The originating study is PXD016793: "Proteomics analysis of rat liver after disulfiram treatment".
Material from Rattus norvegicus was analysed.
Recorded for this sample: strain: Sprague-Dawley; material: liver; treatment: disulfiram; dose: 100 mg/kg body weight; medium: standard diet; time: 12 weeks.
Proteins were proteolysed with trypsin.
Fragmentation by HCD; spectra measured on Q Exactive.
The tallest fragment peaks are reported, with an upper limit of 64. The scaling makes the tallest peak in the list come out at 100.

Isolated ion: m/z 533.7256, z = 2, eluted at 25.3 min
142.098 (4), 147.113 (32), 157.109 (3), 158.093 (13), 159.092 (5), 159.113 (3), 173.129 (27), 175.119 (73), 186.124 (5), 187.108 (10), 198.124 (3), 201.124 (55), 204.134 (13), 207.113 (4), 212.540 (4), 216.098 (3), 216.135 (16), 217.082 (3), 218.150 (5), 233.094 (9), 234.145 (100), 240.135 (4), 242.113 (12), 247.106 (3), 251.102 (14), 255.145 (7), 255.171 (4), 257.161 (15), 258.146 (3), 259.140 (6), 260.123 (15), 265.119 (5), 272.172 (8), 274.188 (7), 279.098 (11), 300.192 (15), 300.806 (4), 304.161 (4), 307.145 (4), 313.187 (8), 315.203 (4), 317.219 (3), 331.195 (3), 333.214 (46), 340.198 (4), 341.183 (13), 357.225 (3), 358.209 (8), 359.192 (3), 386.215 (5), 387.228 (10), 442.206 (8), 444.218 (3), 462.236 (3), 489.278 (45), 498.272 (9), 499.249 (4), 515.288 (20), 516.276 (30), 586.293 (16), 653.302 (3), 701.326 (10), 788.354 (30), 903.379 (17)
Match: YDSDAENPR
Estimated confidence: very high, 99%
PTMs: none
Calculated mass: 1065.4363 Da
Precursor mass error: +0.3 ppm
Matched intensity: 25%
Bonds covered: 7 of 8
Measured neutral mass: 1065.437 Da
Order not fixed by the main ion series: A5-E6
Fragment matches:
* 175.12 = y1
* 272.17 = y2
* 386.22 = y3
* 586.29 = y5
* 701.33 = y6
* 788.35 = y7
* 903.38 = y8
* 279.10 = b2
* 157.11 = y1-H2O
* 158.09 = y1-NH3
* 255.15 = y2-NH3
* 251.10 = a2